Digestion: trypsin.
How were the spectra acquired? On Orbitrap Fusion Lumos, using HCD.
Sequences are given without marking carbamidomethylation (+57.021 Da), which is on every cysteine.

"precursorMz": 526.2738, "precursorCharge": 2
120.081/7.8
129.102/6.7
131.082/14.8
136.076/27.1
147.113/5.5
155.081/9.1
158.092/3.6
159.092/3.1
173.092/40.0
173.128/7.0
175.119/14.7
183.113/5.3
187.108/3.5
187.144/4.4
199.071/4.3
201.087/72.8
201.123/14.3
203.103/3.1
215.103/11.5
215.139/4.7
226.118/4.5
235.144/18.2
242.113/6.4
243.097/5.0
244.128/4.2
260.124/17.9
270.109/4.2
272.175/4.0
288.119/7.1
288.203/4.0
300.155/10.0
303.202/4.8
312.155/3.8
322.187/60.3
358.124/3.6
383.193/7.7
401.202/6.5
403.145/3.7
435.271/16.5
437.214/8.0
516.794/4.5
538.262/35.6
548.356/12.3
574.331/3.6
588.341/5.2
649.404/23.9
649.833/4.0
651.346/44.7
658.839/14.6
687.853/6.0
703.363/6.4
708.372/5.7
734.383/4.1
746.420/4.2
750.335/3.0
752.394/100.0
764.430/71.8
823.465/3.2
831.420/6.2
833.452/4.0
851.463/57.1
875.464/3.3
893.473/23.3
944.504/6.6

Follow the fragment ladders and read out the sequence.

A neutral mass of 1050.533 Da follows from the precursor at m/z 526.2738 with charge 2+.

y-ion ladder, read starting at the C-terminus, from H2O plus a proton (19.018):
y1 175.119: +156.101 = R
y2 322.187: +147.068 = F
y3 437.214: +115.027 = D
y4 538.262: +101.048 = T
y5 651.346: +113.084 = L/I
y6 752.394: +101.048 = T
y7 851.463: +99.069 = V
Step from the last y ion to MH+: 200.08 = possibly A + E (order not shown)

The b ions, taken from the N-terminus, build up from a proton (1.007):
b2 201.087: +200.080 = possibly A + E (order not shown)
b3 300.155: +99.068 = V
b4 401.202: +101.047 = T

Reading, N- to C-terminus: [gap 200.080]VTLTDFR (unresolved stretches are given as masses). Read L as L or I.

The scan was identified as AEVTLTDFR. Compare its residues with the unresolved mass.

200.080 = AE (calculated 200.080)
The whole peptide comes to 1050.535 Da, against 1050.533 measured.

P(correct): 99%
Fragment assignments:
m/z 120.081: imm F
m/z 158.092: y1-17
m/z 173.092: a2
m/z 173.128: VT-28 internal
m/z 175.119: y1
m/z 183.113: VT-18 internal
m/z 187.144: TL-28 internal
m/z 201.087: b2
m/z 201.123: VT internal
m/z 215.139: TL internal
m/z 300.155: b3
m/z 322.187: y2
m/z 383.193: b4-18
m/z 401.202: b4
m/z 437.214: y3
m/z 538.262: y4
m/z 651.346: y5
m/z 734.383: y6-18
m/z 752.394: y6
m/z 833.452: y7-18
m/z 851.463: y7